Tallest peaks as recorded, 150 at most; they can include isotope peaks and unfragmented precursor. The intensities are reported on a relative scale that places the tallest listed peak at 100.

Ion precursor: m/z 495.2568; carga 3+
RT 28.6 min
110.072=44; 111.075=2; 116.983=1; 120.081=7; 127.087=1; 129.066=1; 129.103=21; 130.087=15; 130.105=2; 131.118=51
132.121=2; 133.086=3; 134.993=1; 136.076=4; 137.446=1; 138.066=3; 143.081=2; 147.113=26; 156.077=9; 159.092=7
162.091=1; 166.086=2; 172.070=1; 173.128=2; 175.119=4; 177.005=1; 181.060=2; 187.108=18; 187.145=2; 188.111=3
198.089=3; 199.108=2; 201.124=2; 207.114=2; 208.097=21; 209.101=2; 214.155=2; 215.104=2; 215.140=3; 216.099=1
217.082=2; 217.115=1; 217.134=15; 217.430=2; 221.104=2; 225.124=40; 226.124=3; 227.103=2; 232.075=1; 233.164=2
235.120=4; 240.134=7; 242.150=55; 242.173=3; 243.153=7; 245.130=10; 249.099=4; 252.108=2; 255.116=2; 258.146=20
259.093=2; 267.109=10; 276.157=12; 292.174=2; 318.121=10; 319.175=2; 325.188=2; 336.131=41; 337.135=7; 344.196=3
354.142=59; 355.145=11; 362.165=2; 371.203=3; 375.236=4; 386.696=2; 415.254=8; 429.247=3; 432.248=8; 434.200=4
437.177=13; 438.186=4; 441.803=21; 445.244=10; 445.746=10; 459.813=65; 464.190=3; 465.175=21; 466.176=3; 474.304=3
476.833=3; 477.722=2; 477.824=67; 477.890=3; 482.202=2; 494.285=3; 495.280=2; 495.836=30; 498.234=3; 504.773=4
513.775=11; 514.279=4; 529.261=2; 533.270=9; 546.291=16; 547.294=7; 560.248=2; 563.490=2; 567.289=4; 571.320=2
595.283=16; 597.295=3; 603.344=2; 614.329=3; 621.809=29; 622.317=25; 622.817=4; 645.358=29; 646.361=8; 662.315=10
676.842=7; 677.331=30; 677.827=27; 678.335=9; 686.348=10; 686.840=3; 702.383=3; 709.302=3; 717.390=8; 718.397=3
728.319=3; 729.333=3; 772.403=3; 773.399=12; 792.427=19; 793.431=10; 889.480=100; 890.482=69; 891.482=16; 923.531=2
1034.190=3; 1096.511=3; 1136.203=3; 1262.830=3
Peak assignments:
147.113  y1 +K
276.157  y2 +E
432.248  y4 +GV
546.291  y5 +N
645.358  y6 +V
792.427  y7 +F
889.480  y8 +P
445.244  y8++
513.775  y9++ +H
621.809  y11++ +SE
242.150  b2 +LQ
595.283  b5 +SEH
129.103  y1-H2O
130.087  y1-NH3
258.146  y2-H2O
529.261  y5-NH3
504.773  y9-H2O++
677.331  y12-NH3++
225.124  b2-NH3
214.155  a2
567.289  a5
172.070  internal NG
198.089  internal QS-H2O
216.099  internal QS
217.082  internal SE
217.134  internal PF-CO
235.120  internal HP
245.130  internal PF
249.099  internal EH-H2O
267.109  internal EH
336.131  internal SEH-H2O
344.196  internal PFV
354.142  internal SEH
482.202  internal QSEH
614.329  internal PFVNGV
110.072  immonium H
120.081  immonium F
111.075  immonium H M+1
130.105  y1-H2O M+1
243.153  b2 M+1
337.135  internal SEH-H2O M+1
355.145  internal SEH M+1
445.746  y8++ M+1
514.279  y9++ M+1
547.294  y5 M+1
646.361  y6 M+1
677.827  y12-NH3++ M+1
678.335  y12-NH3++ M+2
793.431  y7 M+1
890.482  y8 M+1
891.482  y8 M+2
Peptide call: LQSEHPFVNGVEK, 0.99
Molecular formula: C66H102N18O21
Mass error: +1.3 ppm
Source protein: Cerebellar degeneration-related protein 2 (CDR2, Q01850)
Residues: 261-273
Taxon: Homo sapiens
Residues the ladder does not order: L1-Q2, S3-E4, G10-V11

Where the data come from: Taxon: Homo sapiens. The data were collected using HCD fragmentation.